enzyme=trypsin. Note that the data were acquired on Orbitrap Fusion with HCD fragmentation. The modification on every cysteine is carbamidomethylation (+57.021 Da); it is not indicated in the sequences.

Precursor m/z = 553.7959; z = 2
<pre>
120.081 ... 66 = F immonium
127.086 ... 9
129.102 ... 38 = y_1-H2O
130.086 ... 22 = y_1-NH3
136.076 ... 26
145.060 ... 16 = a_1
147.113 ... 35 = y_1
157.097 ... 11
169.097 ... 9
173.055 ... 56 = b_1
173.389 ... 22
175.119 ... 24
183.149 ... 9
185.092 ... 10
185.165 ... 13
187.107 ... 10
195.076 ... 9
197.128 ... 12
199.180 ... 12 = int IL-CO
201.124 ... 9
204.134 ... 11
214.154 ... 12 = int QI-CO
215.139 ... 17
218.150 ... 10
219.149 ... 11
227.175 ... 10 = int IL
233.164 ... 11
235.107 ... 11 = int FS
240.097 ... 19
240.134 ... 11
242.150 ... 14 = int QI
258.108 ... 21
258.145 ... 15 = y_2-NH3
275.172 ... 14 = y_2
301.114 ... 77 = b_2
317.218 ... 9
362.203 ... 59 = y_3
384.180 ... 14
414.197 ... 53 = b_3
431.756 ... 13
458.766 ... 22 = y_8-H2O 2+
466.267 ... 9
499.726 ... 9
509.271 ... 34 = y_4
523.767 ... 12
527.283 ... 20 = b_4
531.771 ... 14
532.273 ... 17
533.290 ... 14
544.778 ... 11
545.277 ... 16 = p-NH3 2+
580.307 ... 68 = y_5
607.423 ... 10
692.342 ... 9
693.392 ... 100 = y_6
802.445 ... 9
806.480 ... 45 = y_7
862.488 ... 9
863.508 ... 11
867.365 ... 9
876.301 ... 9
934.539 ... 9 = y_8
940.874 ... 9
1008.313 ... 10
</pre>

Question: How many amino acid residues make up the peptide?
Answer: It has 9 residues.

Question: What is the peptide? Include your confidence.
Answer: [Carbamyl]-EQILAFSQK
Confidence: 90%